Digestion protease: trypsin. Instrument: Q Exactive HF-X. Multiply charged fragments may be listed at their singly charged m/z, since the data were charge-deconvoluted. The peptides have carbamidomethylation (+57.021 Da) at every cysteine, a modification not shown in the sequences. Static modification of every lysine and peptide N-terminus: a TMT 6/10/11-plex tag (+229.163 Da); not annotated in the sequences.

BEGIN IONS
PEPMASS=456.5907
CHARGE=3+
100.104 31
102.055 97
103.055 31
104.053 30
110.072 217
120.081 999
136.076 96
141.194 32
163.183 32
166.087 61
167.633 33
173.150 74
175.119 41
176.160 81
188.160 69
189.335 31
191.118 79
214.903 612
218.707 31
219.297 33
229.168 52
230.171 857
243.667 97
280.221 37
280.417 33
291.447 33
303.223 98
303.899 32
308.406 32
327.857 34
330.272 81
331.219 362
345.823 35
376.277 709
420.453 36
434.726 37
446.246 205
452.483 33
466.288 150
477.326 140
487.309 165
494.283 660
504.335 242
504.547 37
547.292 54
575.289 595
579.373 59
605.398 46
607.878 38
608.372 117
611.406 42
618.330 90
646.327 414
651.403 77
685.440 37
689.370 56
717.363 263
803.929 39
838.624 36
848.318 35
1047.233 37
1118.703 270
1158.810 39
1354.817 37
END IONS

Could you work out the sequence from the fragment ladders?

The 3+ precursor ion, m/z 456.5907, has neutral mass 1366.750 Da.

From a start of water plus a proton (19.018), the y ions read from the C-terminal end:
y1 376.277: +357.259 = K(+229.16)
y2 504.335: +128.058 = Q
y3 651.403: +147.068 = F
Last y ion to whole peptide (MH+): 716.35 = a gap (residues unknown)

b series, N-terminal end first, starting from the mass of a proton (1.007):
b1 331.219: +330.212 = T with the terminal +229.16
b2 446.246: +115.027 = D
b3 575.289: +129.043 = E
b4 646.327: +71.038 = A
b5 717.363: +71.036 = A
(MH+ - H2O) less the final b ion: 632.38 = a gap (residues unknown)

Result: TDEAAFQK, 1366.750 Da (calculated).

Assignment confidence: high, 99%
What each peak is: F immonium = 120.081, tag ion = 230.171, y1 = 376.277, b3 = 575.289, b4 = 646.327, b1 = 331.219, b5 = 717.363, y2 = 504.335, b2 = 446.246, y2-NH3 = 487.309, a1 = 303.223, E immonium = 102.055, a4 = 618.330, y3 = 651.403, a5 = 689.370, a3 = 547.292